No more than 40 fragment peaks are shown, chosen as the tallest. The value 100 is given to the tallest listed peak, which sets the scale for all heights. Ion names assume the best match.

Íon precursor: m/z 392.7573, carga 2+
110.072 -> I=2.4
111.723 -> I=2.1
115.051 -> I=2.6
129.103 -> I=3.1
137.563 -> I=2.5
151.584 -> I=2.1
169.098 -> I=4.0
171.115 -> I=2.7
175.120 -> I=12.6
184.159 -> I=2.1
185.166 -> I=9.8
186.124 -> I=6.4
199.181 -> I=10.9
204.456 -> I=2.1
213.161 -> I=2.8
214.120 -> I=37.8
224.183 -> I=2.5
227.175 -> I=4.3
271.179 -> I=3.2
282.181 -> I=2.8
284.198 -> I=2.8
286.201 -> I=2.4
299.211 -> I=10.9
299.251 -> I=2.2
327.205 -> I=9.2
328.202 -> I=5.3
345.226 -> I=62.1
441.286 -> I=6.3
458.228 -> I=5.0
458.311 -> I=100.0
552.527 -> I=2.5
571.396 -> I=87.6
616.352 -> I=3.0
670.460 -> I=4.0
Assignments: y1 +R 175.120; y3 +GI 345.226; y4 +I 458.311; y5 +I 571.396; y5(2+) 286.201; y6 +V 670.460; b2 +GG 115.051; b3 +V 214.120; b4 +I 327.205; y2-NH3 271.179; y3-NH3 328.202; y4-NH3 441.286; a3 186.124; a4 299.211; internal IG 171.115; internal VI-CO 185.166; internal II-CO 199.181; internal VI 213.161; internal II 227.175; internal IIG 284.198
Ranked matches:
* GGVIIGIR: 99%
Precursor mass error: +4.3 ppm
Share of listed intensity explained: 91%
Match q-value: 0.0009
Protein match: Signal recognition particle receptor FtsY (ftsY, A0A6N7INY9)
Observed mass: 783.500 Da
Stretches of unproven order: G6-I7

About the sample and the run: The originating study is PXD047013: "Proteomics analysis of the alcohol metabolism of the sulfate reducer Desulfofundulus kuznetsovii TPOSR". Organism(s): Desulfofundulus sp. TPOSR. Conditions of this sample: strain: TPOSR (DSM 110707); genome: GCF_011393055.1; material: cells; treatment: lactate (20 mM) as electron donor; time: mid-exponential phase. The enzyme used for digestion was trypsin. Which instrument and fragmentation? Orbitrap Exploris 480 and HCD.